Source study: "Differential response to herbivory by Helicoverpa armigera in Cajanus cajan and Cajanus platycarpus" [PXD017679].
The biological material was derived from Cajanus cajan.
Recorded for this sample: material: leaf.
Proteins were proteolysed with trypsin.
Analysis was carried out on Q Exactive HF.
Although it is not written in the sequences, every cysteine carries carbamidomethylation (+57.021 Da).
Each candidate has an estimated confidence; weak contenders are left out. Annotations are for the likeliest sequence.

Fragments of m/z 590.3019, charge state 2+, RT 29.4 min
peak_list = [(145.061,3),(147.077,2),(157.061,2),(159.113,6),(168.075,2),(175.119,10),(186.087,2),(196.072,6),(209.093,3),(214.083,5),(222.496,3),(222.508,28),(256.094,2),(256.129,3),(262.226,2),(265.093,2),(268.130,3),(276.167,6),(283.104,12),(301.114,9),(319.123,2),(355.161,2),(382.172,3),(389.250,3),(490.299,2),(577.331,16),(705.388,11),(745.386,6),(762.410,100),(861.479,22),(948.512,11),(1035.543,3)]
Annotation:
mz,ion
175.119,y1 +R
276.167,y2 +T
389.250,y3 +L
490.299,y4 +T
577.331,y5 +S
705.388,y6 +Q
762.410,y7 +G
861.479,y8 +V
948.512,y9 +S
1035.543,y10 +S
145.061,b2 +GS
319.123,b4 +SS
745.386,y7-NH3
214.083,b3-H2O
301.114,b4-H2O
186.087,GQ internal
Putative IDs: {"GSSSVGQSTLTR": 0.99}
Calculated mass: 1178.5891 Da
Bonds covered: 10 of 11
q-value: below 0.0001
Residues the ladder does not order: G1-S2